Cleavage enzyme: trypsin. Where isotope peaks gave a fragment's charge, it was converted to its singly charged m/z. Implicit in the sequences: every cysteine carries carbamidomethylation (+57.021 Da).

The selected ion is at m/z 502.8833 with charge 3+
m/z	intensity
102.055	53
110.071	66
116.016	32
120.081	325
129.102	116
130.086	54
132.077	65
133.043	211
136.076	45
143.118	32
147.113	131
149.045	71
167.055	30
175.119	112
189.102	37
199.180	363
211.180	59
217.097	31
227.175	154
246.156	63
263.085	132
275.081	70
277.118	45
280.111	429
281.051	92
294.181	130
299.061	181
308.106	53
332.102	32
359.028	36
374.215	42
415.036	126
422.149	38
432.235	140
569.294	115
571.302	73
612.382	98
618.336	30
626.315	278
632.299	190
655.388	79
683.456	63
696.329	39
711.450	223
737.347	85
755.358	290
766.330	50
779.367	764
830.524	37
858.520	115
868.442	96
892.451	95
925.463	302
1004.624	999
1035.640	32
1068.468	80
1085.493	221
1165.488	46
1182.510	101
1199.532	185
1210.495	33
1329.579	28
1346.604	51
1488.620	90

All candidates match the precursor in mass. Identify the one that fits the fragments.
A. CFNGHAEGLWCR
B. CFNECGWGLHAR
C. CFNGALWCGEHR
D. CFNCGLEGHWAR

Candidate D.

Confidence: confident
What each peak is: {"immonium E": 102.055, "immonium H": 110.071, "immonium F": 120.081, "a1": 133.043, "y1": 175.119, "y2": 246.156, "a2": 280.111, "b2": 308.106, "internal-NCG": 332.102, "b3": 422.149, "y3": 432.235, "y4": 569.294, "y5": 626.315, "y6-H2O": 737.347, "y6": 755.358, "y7": 868.442, "y8": 925.463, "y9-NH3": 1068.468, "y9": 1085.493, "y10-NH3": 1182.510, "y10": 1199.532, "y11-NH3": 1329.579, "y11": 1346.604}